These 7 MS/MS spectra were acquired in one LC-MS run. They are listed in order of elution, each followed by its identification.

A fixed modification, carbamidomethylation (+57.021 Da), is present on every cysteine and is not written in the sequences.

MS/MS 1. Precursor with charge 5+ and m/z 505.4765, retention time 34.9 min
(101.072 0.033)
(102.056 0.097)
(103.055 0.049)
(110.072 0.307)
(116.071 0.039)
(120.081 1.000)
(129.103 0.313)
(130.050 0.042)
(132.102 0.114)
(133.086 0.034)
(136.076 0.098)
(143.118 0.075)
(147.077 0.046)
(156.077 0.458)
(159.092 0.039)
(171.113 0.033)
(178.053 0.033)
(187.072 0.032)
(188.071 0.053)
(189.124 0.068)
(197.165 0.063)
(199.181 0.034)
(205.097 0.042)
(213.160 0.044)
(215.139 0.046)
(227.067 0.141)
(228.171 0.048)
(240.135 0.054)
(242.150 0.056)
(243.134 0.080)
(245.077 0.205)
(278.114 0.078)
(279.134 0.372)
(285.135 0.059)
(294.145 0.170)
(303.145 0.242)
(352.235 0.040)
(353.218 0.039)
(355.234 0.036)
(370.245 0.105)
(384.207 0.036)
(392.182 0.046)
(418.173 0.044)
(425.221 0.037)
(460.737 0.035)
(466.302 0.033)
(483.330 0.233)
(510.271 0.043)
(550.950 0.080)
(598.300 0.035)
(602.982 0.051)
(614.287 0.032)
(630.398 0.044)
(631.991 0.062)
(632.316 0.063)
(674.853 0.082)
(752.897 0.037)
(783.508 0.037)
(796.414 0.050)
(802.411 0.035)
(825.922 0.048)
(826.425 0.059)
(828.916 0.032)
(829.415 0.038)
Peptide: KQLIFSGVGGTDRKPHAVTIDFH
Certainty: 0.90
Matched intensity: 53%
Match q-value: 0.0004
Residues the ladder does not order: K1-L3, G7-V8, G9-H16, A17-I20
Annotated peaks: [(101.072, "imm(Q)"), (110.072, "imm(H)"), (120.081, "imm(F)"), (143.118, "AV-CO internal"), (156.077, "y1"), (171.113, "AV internal"), (215.139, "TI internal"), (240.135, "b2-NH3"), (242.150, "QL internal"), (285.135, "y2-H2O"), (303.145, "y2"), (352.235, "b3-H2O"), (353.218, "b3-NH3"), (355.234, "QLI internal"), (370.245, "b3"), (418.173, "y3"), (466.302, "b4-NH3"), (483.330, "b4"), (550.950, "y15+++"), (602.982, "y17+++"), (630.398, "b5"), (631.991, "y18+++"), (802.411, "y7"), (825.922, "y15++"), (826.425, "y15++ 13C")]

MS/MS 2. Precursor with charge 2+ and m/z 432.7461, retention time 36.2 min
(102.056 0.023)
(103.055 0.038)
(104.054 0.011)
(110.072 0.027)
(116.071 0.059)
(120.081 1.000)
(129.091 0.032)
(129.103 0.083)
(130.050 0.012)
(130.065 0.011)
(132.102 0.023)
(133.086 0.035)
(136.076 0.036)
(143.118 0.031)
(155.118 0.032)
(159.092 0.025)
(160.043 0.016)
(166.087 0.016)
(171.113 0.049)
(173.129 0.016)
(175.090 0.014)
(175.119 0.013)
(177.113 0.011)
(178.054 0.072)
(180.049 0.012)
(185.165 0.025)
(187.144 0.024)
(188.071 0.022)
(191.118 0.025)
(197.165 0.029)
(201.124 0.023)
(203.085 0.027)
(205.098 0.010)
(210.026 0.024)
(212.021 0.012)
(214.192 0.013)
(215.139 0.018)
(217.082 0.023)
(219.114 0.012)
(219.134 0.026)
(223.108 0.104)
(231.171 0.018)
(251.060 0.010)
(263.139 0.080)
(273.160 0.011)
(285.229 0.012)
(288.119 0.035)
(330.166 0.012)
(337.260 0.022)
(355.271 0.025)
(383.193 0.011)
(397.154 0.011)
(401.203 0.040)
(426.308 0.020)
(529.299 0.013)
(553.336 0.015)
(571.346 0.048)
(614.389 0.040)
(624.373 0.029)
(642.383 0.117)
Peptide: KLLSEAFG
Certainty: 0.90
Matched intensity: 61%
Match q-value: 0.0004
Residues the ladder does not order: K1-L3, S4-E5, F7-G8
Annotated peaks: [(102.056, "imm(E)"), (120.081, "imm(F)"), (173.129, "LS-CO internal"), (191.118, "AF-CO internal"), (201.124, "LS internal"), (205.098, "y2-H2O"), (214.192, "a2"), (217.082, "SE internal"), (219.114, "AF internal"), (223.108, "y2"), (288.119, "SEA internal"), (330.166, "LSE internal"), (337.260, "b3-H2O"), (355.271, "b3"), (401.203, "LSEA internal"), (553.336, "b5-H2O"), (571.346, "b5"), (614.389, "a6"), (624.373, "b6-H2O"), (642.383, "b6")]

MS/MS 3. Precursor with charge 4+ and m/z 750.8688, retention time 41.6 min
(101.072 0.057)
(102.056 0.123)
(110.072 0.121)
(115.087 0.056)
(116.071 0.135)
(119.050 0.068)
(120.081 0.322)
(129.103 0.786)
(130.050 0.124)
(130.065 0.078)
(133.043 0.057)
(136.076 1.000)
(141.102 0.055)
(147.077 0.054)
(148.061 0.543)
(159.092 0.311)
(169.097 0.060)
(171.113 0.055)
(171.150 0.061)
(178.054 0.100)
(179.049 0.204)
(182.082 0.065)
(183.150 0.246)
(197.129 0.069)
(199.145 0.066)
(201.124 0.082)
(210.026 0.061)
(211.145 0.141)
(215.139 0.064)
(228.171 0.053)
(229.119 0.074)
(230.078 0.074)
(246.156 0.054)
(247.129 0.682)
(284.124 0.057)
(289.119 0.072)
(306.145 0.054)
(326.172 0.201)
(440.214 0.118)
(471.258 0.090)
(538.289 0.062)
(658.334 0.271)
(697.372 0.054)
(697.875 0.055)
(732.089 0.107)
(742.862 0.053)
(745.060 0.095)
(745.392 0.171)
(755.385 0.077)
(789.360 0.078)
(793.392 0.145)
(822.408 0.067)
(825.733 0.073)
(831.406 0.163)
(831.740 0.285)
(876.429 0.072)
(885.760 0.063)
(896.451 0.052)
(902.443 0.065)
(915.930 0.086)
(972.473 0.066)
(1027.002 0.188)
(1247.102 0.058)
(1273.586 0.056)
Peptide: KVGADSCALAWRPPKDDGGAPIDNYVVE
Certainty: 0.90
Matched intensity: 56%
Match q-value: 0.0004
Residues the ladder does not order: K1-V2, G3-D5, S6-A8, A10-R12, K15-A20, P21-D23
Annotated peaks: [(102.056, "imm(E)"), (130.050, "y1-H2O"), (133.043, "imm(C(cam))"), (136.076, "imm(Y)"), (141.102, "AP-CO internal"), (148.061, "y1"), (159.092, "imm(W)"), (169.097, "AP internal"), (171.150, "VV-CO internal"), (199.145, "VV internal"), (211.145, "b2-NH3"), (228.171, "b2"), (229.119, "y2-H2O"), (230.078, "DN internal"), (247.129, "y2"), (326.172, "PID internal"), (440.214, "PIDN internal"), (471.258, "b5"), (658.334, "b12++"), (755.385, "b14++"), (789.360, "b8"), (793.392, "b23+++"), (831.406, "b24+++"), (831.740, "b24+++ 13C"), (885.760, "b25+++"), (902.443, "b9"), (1027.002, "b20++")]

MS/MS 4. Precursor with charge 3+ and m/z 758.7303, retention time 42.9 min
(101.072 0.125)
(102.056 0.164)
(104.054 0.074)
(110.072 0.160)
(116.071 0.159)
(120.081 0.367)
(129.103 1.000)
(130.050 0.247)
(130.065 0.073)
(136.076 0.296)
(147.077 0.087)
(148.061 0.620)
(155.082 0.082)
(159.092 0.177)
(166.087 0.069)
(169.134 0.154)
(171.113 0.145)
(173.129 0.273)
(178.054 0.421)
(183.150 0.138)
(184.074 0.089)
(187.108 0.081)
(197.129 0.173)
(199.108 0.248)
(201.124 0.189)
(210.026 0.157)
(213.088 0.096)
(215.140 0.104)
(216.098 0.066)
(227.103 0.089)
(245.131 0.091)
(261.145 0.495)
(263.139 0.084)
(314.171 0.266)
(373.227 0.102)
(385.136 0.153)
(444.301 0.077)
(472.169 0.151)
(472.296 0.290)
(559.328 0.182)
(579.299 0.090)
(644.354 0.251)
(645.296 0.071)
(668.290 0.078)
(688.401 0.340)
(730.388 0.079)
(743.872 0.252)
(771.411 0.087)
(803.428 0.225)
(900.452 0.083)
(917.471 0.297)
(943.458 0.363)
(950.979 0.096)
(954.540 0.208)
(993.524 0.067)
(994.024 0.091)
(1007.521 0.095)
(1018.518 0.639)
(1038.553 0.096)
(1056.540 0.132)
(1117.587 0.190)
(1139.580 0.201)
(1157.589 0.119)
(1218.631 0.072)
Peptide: KLMVSPDGDLTVTNDGRTILE
Certainty: 0.99
Matched intensity: 55%
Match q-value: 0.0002
Residues the ladder does not order: K1-M3, P6-D7, G8-D9, G16-R17
Annotated peaks: [(102.056, "imm(E)"), (104.054, "imm(M)"), (130.050, "y1-H2O"), (148.061, "y1"), (173.129, "TV-CO internal"), (187.108, "VS internal"), (197.129, "LT-H2O internal"), (201.124, "TV internal"), (213.088, "PD internal"), (215.140, "LT internal"), (216.098, "TN internal"), (245.131, "LM internal"), (261.145, "y2"), (373.227, "b3"), (385.136, "PDGD internal"), (444.301, "a4"), (472.296, "b4"), (559.328, "b5"), (579.299, "b11++"), (688.401, "y6"), (743.872, "y14-NH3++"), (771.411, "b7"), (803.428, "y7"), (900.452, "b17++"), (917.471, "y8"), (943.458, "b9"), (950.979, "b18++"), (1007.521, "b19++"), (1018.518, "y9"), (1056.540, "b10"), (1117.587, "y10"), (1139.580, "b11-H2O"), (1157.589, "b11"), (1218.631, "y11")]

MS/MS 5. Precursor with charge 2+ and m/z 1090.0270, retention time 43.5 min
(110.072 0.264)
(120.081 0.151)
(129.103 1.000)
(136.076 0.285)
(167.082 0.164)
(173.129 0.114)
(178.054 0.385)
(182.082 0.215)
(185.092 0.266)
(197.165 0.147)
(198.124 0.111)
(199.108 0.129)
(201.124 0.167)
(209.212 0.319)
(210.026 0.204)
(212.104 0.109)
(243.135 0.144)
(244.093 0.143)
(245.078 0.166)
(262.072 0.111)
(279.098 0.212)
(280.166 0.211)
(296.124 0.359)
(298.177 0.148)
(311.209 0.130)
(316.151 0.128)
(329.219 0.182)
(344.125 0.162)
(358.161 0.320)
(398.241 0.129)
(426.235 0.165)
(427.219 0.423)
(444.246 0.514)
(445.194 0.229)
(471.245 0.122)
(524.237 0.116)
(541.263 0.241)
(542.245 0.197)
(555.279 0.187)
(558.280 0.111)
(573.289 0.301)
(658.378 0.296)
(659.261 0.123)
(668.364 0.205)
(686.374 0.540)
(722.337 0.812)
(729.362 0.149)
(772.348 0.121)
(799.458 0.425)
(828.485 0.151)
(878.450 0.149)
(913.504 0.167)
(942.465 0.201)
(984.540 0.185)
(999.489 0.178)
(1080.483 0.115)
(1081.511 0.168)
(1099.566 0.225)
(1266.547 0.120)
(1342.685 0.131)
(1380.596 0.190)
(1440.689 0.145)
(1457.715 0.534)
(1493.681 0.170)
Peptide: KSLDEILNADKDDPSLENY
Certainty: 0.99
Matched intensity: 73%
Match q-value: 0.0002
Residues the ladder does not order: K1-L3, K11-D12, P14-E17
Annotated peaks: [(136.076, "imm(Y)"), (167.082, "PS-H2O internal"), (173.129, "SL-CO internal"), (182.082, "y1"), (185.092, "PS internal"), (198.124, "b2-H2O"), (199.108, "b2-NH3"), (201.124, "SL internal"), (243.135, "EI internal"), (244.093, "EN internal"), (245.078, "DE internal"), (279.098, "y2-NH3"), (280.166, "PSL-H2O internal"), (296.124, "y2"), (298.177, "PSL internal"), (311.209, "b3-H2O"), (316.151, "SLD internal"), (329.219, "b3"), (358.161, "LDE internal"), (426.235, "b4-H2O"), (427.219, "b4-NH3"), (444.246, "b4"), (445.194, "SLDE internal"), (471.245, "LDEI internal"), (541.263, "PSLEN internal"), (555.279, "b5-H2O"), (573.289, "b5"), (658.378, "a6"), (668.364, "b6-H2O"), (686.374, "b6"), (722.337, "y6"), (729.362, "b13++"), (799.458, "b7"), (913.504, "b8"), (942.465, "b17++"), (984.540, "b9"), (999.489, "b18++"), (1080.483, "y9"), (1081.511, "parent-NH3++"), (1099.566, "b10"), (1266.547, "y11"), (1342.685, "b12"), (1380.596, "y12"), (1440.689, "b13-NH3"), (1457.715, "b13"), (1493.681, "y13")]

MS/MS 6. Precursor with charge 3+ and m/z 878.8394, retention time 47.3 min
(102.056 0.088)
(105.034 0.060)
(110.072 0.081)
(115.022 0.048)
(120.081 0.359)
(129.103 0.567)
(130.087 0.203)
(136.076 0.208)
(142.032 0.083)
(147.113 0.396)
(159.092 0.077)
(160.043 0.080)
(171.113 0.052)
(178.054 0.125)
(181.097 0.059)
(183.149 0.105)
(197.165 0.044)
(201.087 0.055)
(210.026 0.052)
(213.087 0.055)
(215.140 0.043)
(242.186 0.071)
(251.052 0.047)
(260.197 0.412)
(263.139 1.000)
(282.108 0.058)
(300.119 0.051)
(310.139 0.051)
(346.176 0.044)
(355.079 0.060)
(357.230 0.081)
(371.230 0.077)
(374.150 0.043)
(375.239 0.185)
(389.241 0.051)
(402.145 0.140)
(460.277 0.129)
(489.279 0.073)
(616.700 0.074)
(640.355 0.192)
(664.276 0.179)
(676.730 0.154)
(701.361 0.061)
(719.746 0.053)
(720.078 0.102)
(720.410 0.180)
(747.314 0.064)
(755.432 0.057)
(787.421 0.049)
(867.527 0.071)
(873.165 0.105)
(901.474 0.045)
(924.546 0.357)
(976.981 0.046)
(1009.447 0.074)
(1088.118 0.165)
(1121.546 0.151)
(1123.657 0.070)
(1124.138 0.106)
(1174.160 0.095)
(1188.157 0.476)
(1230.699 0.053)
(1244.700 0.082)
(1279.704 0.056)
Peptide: KIEARQIGEVVRALGLNPTEAEIK
Certainty: 0.90
Matched intensity: 41%
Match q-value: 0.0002
Residues the ladder does not order: K1-I2, A4-L16, P18-E20
Annotated peaks: [(102.056, "imm(E)"), (129.103, "y1-H2O"), (130.087, "y1-NH3"), (147.113, "y1"), (242.186, "b2"), (260.197, "y2"), (371.230, "b3"), (389.241, "y3"), (460.277, "y4"), (755.432, "y21+++"), (787.421, "y7"), (867.527, "b16++"), (873.165, "parent-NH3+++"), (924.546, "b17++"), (1088.118, "b20++"), (1124.138, "y21-NH3++"), (1188.157, "b22++"), (1244.700, "b23++")]

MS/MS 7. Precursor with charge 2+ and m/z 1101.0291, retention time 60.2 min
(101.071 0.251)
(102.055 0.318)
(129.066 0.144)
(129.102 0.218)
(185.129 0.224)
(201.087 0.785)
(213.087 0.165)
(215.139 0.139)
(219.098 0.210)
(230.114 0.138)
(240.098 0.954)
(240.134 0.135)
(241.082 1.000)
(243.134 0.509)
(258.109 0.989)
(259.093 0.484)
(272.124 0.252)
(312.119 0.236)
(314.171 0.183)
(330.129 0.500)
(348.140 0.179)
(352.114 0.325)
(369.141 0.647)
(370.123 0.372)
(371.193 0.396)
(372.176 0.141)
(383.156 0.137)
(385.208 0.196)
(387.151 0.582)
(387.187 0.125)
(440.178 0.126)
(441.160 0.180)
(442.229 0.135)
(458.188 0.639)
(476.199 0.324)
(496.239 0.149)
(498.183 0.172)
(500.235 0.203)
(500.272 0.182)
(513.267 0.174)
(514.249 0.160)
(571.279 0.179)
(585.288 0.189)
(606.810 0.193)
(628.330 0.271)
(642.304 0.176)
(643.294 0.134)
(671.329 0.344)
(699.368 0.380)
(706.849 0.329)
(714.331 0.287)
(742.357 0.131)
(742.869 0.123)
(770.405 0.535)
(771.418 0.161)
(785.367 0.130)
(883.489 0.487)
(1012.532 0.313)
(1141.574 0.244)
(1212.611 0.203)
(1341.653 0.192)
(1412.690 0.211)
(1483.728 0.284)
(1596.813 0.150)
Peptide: KEELQAALEEAEAALEQEEA
Certainty: 0.99
Matched intensity: 55%
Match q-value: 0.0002
Residues the ladder does not order: K1-E3, E19-A20
Annotated peaks: [(101.071, "imm(Q)"), (102.055, "imm(E)"), (201.087, "y2-H2O"), (219.098, "y2"), (240.134, "b2-H2O"), (272.124, "AEA internal"), (314.171, "ALE internal"), (330.129, "y3-H2O"), (348.140, "y3"), (369.141, "EQE-H2O internal"), (371.193, "ELQ internal"), (372.176, "EEL internal"), (385.208, "AALE internal"), (387.151, "EQE internal"), (387.187, "b3"), (442.229, "ELQA internal"), (458.188, "y4-H2O"), (476.199, "y4"), (500.235, "EELQ internal"), (500.272, "b4"), (606.810, "b11++"), (628.330, "b5"), (671.329, "b12++"), (699.368, "b6"), (706.849, "b13++"), (770.405, "b7"), (883.489, "b8"), (1012.532, "b9"), (1141.574, "b10"), (1212.611, "b11"), (1341.653, "b12"), (1412.690, "b13"), (1483.728, "b14"), (1596.813, "b15")]

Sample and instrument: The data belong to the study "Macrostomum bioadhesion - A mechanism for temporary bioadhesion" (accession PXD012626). The origin of the sample is Macrostomum lignano. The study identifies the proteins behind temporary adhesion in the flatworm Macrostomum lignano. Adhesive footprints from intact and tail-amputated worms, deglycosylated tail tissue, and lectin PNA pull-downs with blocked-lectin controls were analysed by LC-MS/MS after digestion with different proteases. The sample: strain: DV1; material: tail tissue; extract: deglycosylated. Protein digestion was performed with Lys-N. How were the spectra acquired? On Q Exactive, using HCD.